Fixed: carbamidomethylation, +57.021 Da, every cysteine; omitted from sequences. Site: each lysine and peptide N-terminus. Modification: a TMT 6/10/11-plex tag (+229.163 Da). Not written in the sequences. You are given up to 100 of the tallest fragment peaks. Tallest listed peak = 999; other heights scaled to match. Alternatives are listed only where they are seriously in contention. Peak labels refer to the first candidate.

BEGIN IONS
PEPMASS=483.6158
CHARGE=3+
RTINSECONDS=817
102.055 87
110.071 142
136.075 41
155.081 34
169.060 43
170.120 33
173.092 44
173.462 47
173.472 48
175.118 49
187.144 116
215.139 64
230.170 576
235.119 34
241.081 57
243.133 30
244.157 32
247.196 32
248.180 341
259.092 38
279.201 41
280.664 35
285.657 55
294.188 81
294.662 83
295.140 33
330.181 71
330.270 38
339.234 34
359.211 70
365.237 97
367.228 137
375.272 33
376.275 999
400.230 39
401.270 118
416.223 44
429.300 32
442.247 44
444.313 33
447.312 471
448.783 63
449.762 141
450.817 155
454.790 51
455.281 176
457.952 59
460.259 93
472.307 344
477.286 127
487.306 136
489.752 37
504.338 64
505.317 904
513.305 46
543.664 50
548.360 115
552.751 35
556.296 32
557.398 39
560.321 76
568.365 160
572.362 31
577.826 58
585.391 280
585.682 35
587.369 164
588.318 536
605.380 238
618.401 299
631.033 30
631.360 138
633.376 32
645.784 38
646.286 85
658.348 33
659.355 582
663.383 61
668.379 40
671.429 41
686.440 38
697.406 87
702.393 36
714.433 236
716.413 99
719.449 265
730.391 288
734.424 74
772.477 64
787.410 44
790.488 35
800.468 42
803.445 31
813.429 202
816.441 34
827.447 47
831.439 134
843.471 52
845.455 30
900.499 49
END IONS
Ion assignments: y1 = 376.275, y2 = 505.317, y3 = 618.401, y4 = 719.449, y5 = 790.488, b1 = 359.211, b2 = 460.259, b3 = 588.318, b4 = 659.355, b5 = 730.391, b6 = 831.439, y2-H2O = 487.306, y2-H2O 2+ = 244.157, y5-H2O = 772.477, b2-H2O = 442.247, b6-H2O = 813.429, a3 = 560.321, a4 = 631.360, a5 = 702.393, a6 = 803.445, Imm-E = 102.055, intact tag = 230.170
ID: ETQAATLEK
Confidence: near certain
PTMs: only the fixed ones | Elemental formula: C57[13C]8H111N13[15N]2O21 | Share of listed intensity explained: 47% | Bond coverage: 8 of 8 | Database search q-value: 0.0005 | Order not fixed by the main ion series: none

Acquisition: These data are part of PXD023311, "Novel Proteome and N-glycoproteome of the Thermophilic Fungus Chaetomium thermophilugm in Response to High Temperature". Sample origin: Thermochaetoides thermophila. Proteolytic enzyme: trypsin. The peptide ions were fragmented by HCD; the mass spectrometer was Q Exactive Plus.